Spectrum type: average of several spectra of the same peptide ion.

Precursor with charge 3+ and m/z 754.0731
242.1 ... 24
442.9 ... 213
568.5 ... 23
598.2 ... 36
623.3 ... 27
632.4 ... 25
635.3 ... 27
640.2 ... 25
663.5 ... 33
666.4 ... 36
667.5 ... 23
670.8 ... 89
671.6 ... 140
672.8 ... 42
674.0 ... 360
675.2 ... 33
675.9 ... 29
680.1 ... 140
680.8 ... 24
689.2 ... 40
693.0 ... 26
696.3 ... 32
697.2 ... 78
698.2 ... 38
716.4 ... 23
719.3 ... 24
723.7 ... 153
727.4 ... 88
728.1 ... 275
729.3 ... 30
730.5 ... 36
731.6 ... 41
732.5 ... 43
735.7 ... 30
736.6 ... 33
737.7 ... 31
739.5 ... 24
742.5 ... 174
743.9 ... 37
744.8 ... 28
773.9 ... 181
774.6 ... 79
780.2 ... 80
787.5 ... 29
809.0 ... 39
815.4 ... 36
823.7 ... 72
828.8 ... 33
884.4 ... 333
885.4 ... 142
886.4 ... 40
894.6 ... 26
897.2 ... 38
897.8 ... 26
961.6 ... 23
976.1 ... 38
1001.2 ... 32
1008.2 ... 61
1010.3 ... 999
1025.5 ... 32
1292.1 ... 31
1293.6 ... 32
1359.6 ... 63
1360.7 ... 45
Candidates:
1) QLPEFVPLDHSIPAEIPVMK (prob. 90%)
Elemental formula: C105H166N24O29S
Share of listed intensity explained: 51%
Bonds covered: 9 of 19
What each peak is: {"y18++": 1010.3, "y18+++": 674.0, "y8": 884.4, "y8++": 442.9, "y14++": 773.9, "y8 iso1": 885.4, "b12-H2O++": 680.1, "y15++": 823.7, "y16++": 897.2, "b6-H2O": 696.3, "y7": 787.5, "b11++": 632.4, "b2": 242.1, "y6": 716.4, "y17++": 961.6}

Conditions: The sample was obtained from Rattus norvegicus. Fragmentation used: CID. Fragment tolerance: 0.5 m/z.